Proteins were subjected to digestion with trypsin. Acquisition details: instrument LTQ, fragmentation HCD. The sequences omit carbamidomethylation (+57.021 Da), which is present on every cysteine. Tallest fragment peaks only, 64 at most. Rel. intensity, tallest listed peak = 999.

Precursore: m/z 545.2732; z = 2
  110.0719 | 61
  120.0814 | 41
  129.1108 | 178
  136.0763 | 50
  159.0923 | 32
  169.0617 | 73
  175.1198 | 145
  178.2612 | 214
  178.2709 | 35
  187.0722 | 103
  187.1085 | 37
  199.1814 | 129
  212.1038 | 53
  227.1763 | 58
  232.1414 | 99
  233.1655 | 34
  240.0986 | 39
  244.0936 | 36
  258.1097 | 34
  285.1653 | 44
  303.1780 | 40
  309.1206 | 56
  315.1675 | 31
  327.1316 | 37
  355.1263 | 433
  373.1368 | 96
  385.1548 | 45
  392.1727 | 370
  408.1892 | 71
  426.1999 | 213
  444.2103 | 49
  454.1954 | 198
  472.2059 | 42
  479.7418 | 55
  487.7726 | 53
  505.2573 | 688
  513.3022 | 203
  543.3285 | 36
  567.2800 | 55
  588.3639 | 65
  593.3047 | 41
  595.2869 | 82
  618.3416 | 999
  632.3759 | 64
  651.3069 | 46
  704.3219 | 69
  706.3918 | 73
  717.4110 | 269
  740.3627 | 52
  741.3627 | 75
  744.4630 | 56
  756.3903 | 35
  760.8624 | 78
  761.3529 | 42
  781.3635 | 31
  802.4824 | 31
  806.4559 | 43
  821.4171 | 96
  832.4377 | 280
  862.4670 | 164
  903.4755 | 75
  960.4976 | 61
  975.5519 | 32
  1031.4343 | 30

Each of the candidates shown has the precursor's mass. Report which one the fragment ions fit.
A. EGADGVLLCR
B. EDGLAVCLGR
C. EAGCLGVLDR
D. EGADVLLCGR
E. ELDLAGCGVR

(D)

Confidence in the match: near certain, 99%
Explained peaks: b2-H2O = 169.0617, y1 = 175.1198, b2 = 187.0722, int. LL-CO = 199.1814, int. LL = 227.1763, y2 = 232.1414, b3-H2O = 240.0986, int. GAD = 244.0936, b3 = 258.1097, b4-H2O = 355.1263, b4 = 373.1368, y3 = 392.1727, a5 = 444.2103, b5-H2O = 454.1954, b5 = 472.2059, y4 = 505.2573, b6-H2O = 567.2800, y5 = 618.3416, y6 = 717.4110, y7 = 832.4377, y8 = 903.4755, y9 = 960.4976